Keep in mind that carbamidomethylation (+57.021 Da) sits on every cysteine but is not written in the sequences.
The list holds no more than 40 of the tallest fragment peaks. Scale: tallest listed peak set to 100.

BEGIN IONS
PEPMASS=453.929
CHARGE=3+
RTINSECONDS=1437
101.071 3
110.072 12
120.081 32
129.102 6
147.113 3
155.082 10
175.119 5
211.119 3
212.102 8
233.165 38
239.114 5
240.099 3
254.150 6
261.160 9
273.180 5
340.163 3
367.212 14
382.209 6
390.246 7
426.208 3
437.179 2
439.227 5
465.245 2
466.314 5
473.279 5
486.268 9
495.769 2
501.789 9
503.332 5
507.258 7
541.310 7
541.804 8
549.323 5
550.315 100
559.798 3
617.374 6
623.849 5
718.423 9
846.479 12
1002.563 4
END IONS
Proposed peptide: IFPGVQTNISRK
Confidence in the match: 0.99
PTMs: none | Molecular formula: C61H102N18O17 | Theoretical neutral mass: 1358.7670 Da | Explained intensity: 78% | Backbone bonds with an ion: 10 of 11 | Source protein: Zinc finger protein 841 (ZNF841, Q6ZN19) | Protein positions: 110-121 | Precursor neutral mass: 1358.765 Da
Ions assigned:
550.32 y10++
233.17 a2
120.08 F immonium
367.21 y10+++
846.48 y7
155.08 PG internal
501.79 y9++
718.42 y6
261.16 b2
541.80 y10-NH3++
390.25 y3
541.31 y10-H2O++
129.10 y1-H2O
382.21 PGVQ internal
617.37 y5
254.15 PGV internal
473.28 y8++
623.85 y11++
503.33 y4
1002.56 y9
147.11 y1
101.07 Q immonium

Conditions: The sample derives from Homo sapiens. Experimental condition: strain: U2OS; material: cells; method: Q Exactive HF; fraction: F6. The proteins were cleaved with trypsin. Method used for fragmentation: HCD.